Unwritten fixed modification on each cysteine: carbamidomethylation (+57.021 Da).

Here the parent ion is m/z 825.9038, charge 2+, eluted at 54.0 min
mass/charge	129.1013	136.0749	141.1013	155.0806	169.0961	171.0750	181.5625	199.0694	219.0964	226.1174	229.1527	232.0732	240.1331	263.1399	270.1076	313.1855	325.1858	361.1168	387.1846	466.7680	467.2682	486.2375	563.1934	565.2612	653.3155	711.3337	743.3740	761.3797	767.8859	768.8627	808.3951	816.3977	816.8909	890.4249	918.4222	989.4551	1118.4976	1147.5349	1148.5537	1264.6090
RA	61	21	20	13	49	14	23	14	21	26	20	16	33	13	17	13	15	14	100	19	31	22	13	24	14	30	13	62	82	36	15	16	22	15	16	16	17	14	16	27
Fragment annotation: 219.0964: y2, 387.1846: y4, 890.4249: y9, 565.2612: b5, 761.3797: b7, 1264.6090: b12, 743.3740: b7-H2O, 1147.5349: b11-H2O, 816.8909: precursor-H2O^2, 240.1331: int(PAA), 136.0749: Y immonium
Putative peptide: YGTKDPVPGYSVPAAE, probability 0.90
PTMs: none | Molecular formula: C75H111N17O25 | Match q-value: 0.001 | Taxon: Homo sapiens | Termini: one end was not made by the enzyme | Order not shown by the fragments: Y1-D5, P6-V7, P8-V12, P13-A14, A15-E16

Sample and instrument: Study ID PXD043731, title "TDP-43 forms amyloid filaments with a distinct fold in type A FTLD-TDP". The sample derives from Homo sapiens. Enzyme used for proteolysis: chymotrypsin. Spectra were recorded on Orbitrap Eclipse using HCD fragmentation.